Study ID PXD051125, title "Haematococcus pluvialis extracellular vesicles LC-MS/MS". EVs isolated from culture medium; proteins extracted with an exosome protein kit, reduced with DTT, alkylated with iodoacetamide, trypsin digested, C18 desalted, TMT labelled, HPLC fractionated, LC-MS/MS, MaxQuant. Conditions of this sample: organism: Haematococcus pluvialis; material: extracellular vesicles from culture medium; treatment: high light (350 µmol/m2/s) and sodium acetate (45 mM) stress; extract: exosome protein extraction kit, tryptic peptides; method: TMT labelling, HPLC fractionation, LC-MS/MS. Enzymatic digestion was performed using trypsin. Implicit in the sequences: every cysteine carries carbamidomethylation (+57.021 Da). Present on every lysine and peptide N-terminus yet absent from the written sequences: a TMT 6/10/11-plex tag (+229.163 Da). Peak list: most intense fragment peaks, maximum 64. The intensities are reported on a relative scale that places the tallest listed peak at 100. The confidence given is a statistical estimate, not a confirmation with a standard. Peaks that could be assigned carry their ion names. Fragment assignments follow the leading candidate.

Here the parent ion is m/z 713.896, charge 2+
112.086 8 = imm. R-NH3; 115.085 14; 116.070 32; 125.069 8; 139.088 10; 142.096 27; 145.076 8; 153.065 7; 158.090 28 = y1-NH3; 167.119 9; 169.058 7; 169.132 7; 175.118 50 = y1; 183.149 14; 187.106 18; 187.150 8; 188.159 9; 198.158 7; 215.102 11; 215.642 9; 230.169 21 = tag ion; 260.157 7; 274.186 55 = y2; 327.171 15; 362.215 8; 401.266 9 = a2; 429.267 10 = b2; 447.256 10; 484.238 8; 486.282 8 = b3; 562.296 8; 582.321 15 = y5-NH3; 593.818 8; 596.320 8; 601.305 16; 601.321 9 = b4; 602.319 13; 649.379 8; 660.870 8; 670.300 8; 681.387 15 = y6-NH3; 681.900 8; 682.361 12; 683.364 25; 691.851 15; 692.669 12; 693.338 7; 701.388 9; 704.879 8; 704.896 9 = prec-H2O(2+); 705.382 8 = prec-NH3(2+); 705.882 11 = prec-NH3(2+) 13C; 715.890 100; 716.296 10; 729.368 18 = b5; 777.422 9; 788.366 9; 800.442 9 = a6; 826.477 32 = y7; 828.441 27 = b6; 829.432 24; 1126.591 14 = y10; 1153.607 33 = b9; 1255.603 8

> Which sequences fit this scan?
AQGDQVPIDVR
Conf.: 99%
Alternative assignments: nothing close

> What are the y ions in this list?
y1, y2, y7 and y10.

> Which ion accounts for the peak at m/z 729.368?
m/z 729.368 = b5; the first 5 residues (AQGDQ), charge 1+.